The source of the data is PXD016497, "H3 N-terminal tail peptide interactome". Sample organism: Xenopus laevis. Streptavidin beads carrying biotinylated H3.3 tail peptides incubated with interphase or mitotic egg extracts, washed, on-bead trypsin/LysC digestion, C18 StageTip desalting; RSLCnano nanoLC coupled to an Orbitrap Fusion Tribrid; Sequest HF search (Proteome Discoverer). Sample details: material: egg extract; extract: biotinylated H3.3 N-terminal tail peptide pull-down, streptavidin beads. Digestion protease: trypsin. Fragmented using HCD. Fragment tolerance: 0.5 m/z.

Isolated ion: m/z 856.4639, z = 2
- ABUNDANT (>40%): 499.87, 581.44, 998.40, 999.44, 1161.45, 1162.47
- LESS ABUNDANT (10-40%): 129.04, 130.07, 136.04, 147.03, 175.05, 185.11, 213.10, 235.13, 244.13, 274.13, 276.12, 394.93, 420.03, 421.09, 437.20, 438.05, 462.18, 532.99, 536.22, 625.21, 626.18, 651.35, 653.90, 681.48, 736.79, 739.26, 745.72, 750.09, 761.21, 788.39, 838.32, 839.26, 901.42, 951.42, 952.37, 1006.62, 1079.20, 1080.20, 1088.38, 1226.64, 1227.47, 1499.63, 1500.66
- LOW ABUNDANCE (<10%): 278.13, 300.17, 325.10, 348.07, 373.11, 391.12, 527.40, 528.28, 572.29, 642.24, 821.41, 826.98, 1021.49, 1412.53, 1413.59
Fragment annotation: [(147.03, "y1 +K"), (278.13, "y2 +M"), (391.12, "y3 +L"), (625.21, "y5 +PH"), (739.26, "y6 +N"), (838.32, "y7 +V"), (420.03, "y7^2"), (951.42, "y8 +I"), (1226.64, "y10 +FQ"), (1412.53, "y12 +GE"), (1499.63, "y13 +S"), (213.10, "b2 +VL"), (300.17, "b3 +S"), (761.21, "b7"), (129.04, "y1-H2O"), (373.11, "y3-H2O"), (185.11, "a2"), (952.37, "y8 13C"), (1227.47, "y10 13C"), (1413.59, "y12 13C"), (1500.66, "y13 13C")]
ID: VLSGEFQIVNPHLMK - very strong
Mods: none
Calculated mass: 1710.9127 Da
Intensity explained: 27%
Bond coverage: 10 of 14
Stretches of unproven order: V1-L2, G4-E5, F6-Q7, P11-H12